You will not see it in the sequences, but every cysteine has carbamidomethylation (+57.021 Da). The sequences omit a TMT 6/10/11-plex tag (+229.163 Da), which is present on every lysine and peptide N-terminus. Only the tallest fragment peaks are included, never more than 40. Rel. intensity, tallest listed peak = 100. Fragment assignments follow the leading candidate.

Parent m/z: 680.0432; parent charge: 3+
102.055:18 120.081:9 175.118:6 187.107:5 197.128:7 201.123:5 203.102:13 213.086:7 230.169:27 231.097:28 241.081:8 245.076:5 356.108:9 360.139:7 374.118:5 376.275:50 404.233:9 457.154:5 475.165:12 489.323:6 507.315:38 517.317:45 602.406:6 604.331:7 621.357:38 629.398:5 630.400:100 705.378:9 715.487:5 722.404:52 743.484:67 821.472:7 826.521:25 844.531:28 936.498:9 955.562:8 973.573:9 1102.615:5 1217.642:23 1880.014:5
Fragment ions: 376.28 y1 +K, 507.32 y2 +M, 621.36 y3 +N, 722.40 y4 +T, 821.47 y5 +V, 936.50 y6 +D, 404.23 b2 +SS, 517.32 b3 +L, 630.40 b4 +L, 743.48 b5 +I, 844.53 b6 +T, 973.57 b7 +E, 1102.62 b8 +E, 1217.64 b9 +D, 604.33 y3-17, 705.38 y4-17, 826.52 b6-18, 955.56 b7-18, 489.32 a3, 602.41 a4, 715.49 a5, 201.12 int(SL), 203.10 int(TE-28), 213.09 int(TE-18), 231.10 int(TE), 245.08 int(ED), 356.11 int(EED-18), 360.14 int(TEE), 374.12 int(EED), 475.17 int(TEED), 102.06 immonium E, 230.17 cleaved tag
Possible peptides:
  SSLLITEEDVTNMK	99%
PTMs: only the fixed ones
Molecular formula: C82[13C]8H154N18[15N]2O30S
Share of listed intensity explained: 93%
Protein: Spectrin beta chain (NEMVEDRAFT_v1g165235, A7S1C0)
Organism: Nematostella vectensis
Measured neutral mass: 2037.108 Da
Residues whose order the peaks leave open: S1-S2

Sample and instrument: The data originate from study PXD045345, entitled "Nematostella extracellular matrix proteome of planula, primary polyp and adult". The sample was prepared from Nematostella vectensis. Sample conditions: material: decellularized mesoglea (extracellular matrix). Proteolysis: trypsin. MS/MS acquired on Q Exactive.